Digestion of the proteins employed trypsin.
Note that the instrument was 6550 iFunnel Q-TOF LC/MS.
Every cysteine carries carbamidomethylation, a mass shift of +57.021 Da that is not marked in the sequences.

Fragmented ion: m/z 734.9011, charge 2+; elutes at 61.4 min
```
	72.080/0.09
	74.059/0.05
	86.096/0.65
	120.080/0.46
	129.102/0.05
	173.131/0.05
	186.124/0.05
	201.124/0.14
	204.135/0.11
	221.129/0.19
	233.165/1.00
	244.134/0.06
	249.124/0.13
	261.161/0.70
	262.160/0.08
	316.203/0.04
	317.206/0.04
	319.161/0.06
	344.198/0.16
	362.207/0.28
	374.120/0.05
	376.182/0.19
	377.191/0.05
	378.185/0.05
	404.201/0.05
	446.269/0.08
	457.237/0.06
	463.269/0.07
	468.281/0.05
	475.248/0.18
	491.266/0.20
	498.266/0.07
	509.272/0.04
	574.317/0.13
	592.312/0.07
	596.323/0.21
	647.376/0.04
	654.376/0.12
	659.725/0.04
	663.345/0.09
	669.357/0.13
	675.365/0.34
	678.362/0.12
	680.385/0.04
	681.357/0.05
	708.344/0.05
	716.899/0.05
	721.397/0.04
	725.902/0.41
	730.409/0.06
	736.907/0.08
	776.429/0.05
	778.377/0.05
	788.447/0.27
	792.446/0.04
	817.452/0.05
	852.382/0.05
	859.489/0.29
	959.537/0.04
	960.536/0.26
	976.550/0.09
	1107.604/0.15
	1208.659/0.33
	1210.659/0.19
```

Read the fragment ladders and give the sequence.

The precursor at m/z 734.9011 with charge 2+ has a neutral mass of 1467.788 Da.

The y-ion series, read from the C-terminus, with a start of 19.018 (water plus a proton):
y2 204.135: +185.117 = maybe G + K; order not shown
y3 319.161: +115.026 = D
y4 376.182: +57.021 = G
y5 475.248: +99.066 = V
y6 574.317: +99.069 = V
y7 675.365: +101.048 = T
y8 788.447: +113.082 = L/I
y9 859.489: +71.042 = A
y10 960.536: +101.047 = T
y11 1107.604: +147.068 = F
y12 1208.659: +101.055 = T
MH+ - last y ion: 260.14 = maybe F + L/I, or L/I + M(+15.99), or P + Y; order not shown

From a start of one proton (1.007), the b ions read from the N-terminal end:
b2 261.161: +260.154 = maybe F + L/I; order not shown
b3 362.207: +101.046 = T
b4 509.272: +147.065 = F
b6 681.357: +172.085 = maybe A + T; order not shown

That gives [260.154]TFTALTVVGD[185.117]; these steps do not settle the rest. Mass does not tell L from I, so L stands for either.

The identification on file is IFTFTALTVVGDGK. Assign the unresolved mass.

260.154: IF, 260.152 by calculation
185.117: GK, 185.116 by calculation
The whole peptide comes to 1467.797 Da, against 1467.788 measured.

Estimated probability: 0.99
What each peak is: {"72.080": "imm. V", "74.059": "imm. T", "86.096": "imm. L/I", "120.080": "imm. F", "129.102": "y1-H2O", "186.124": "y2-H2O", "201.124": "int(TV)", "204.135": "y2", "221.129": "int(FT-CO)", "233.165": "a2", "249.124": "int(FT)", "261.161": "b2", "319.161": "y3", "344.198": "b3-H2O", "362.207": "b3", "376.182": "y4", "457.237": "y5-H2O", "475.248": "y5", "491.266": "b4-H2O", "509.272": "b4", "574.317": "y6", "592.312": "b5-H2O", "596.323": "y12-NH3^2", "663.345": "b6-H2O", "669.357": "y13-H2O^2", "675.365": "y7", "678.362": "y13^2", "681.357": "b6", "725.902": "precursor-H2O^2", "776.429": "b7-H2O", "788.447": "y8", "859.489": "y9", "960.536": "y10", "976.550": "b9-H2O", "1107.604": "y11", "1208.659": "y12"}